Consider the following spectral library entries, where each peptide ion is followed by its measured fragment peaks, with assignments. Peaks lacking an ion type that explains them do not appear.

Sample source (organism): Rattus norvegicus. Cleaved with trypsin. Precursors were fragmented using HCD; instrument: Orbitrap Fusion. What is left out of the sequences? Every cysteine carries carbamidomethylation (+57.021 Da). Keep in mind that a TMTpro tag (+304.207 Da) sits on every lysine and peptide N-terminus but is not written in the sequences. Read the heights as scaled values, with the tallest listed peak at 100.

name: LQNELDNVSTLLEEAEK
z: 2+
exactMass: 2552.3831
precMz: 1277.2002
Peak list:
226.083 = 4 = NE-H2O internal;
230.077 = 4 = DN internal;
243.109 = 4 = QN internal;
243.134 = 5 = EL internal;
244.093 = 4 = NE internal;
305.215 = 60 = tag ion;
390.304 = 53 = a1;
418.299 = 100 = b1;
451.320 = 95 = y1;
518.363 = 8 = a2;
546.358 = 47 = b2;
562.353 = 9 = y2-H2O;
580.363 = 39 = y2;
632.406 = 6 = a3;
651.400 = 47 = y3;
660.401 = 35 = b3;
761.449 = 20 = a4;
762.432 = 7 = y4-H2O;
780.443 = 27 = y4;
789.443 = 60 = b4;
874.533 = 7 = a5;
891.475 = 6 = y5-H2O;
902.528 = 22 = b5;
909.486 = 21 = y5;
1000.530 = 4 = b6-NH3;
1017.555 = 40 = b6;
1022.570 = 18 = y6;
1103.604 = 4 = a7;
1114.571 = 6 = b7-NH3;
1131.598 = 36 = b7;
1135.654 = 8 = y7;
1202.672 = 6 = a8;
1230.667 = 17 = b8;
1231.669 = 17 = b8 M+1;
1236.703 = 4 = y8;
1237.705 = 5 = y8 M+1;
1299.687 = 3 = b9-H2O;
1300.688 = 4 = b9-H2O M+1;
1317.697 = 5 = b9;
1318.701 = 5 = b9 M+1;
1323.735 = 12 = y9;
1324.737 = 13 = y9 M+1;
1400.737 = 5 = b10-H2O;
1401.737 = 7 = b10-H2O M+1;
1536.846 = 4 = y11;
1537.848 = 5 = y11 M+1
Confidence: very strong